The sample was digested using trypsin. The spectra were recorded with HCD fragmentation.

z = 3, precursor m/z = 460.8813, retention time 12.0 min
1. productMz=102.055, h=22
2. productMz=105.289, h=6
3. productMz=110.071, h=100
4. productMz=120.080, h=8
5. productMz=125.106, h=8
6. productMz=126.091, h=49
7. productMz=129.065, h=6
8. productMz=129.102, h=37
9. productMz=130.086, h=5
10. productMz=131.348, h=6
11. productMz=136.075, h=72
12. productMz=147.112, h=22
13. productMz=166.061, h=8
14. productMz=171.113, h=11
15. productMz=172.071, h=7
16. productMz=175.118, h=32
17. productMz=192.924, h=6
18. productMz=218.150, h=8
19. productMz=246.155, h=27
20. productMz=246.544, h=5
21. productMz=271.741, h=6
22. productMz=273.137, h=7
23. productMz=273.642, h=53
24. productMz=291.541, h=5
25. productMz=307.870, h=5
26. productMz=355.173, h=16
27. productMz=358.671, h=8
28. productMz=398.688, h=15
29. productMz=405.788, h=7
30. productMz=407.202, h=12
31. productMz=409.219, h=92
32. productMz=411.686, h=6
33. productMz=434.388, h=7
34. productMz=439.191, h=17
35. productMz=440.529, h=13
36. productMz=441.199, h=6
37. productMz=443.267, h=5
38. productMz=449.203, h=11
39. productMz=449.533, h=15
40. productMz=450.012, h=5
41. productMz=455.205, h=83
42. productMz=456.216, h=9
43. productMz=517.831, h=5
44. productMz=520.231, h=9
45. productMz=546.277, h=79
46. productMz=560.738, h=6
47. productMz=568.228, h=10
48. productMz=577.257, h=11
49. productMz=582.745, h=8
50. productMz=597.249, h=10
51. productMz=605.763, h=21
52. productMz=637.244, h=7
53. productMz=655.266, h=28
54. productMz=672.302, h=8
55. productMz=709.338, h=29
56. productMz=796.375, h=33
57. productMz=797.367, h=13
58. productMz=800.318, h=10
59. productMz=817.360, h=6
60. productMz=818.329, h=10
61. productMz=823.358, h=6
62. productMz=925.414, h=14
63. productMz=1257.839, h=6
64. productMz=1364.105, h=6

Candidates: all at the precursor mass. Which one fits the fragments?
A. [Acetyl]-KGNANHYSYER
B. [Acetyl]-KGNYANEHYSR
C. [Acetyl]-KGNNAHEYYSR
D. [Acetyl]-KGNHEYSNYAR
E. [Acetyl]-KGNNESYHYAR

Candidate E.

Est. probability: 99%
Fragment ions:
m/z 110.071: imm. H
m/z 409.219: y3
m/z 455.205: p-NH3³⁺
m/z 546.277: y4
m/z 136.075: imm. Y
m/z 273.642: y4²⁺
m/z 796.375: y6
m/z 175.118: y1
m/z 709.338: y5
m/z 655.266: b6-NH3
m/z 246.155: y2
m/z 102.055: imm. E
m/z 605.763: y10²⁺
m/z 439.191: b4-NH3
m/z 355.173: y5²⁺
m/z 398.688: y6²⁺
m/z 925.414: y7
m/z 171.113: b1
m/z 577.257: y9²⁺
m/z 568.228: b5-NH3
m/z 818.329: b7-NH3
m/z 597.249: y10-NH3²⁺
m/z 456.216: b4
m/z 520.231: y8²⁺
m/z 672.302: b6
m/z 172.071: GN internal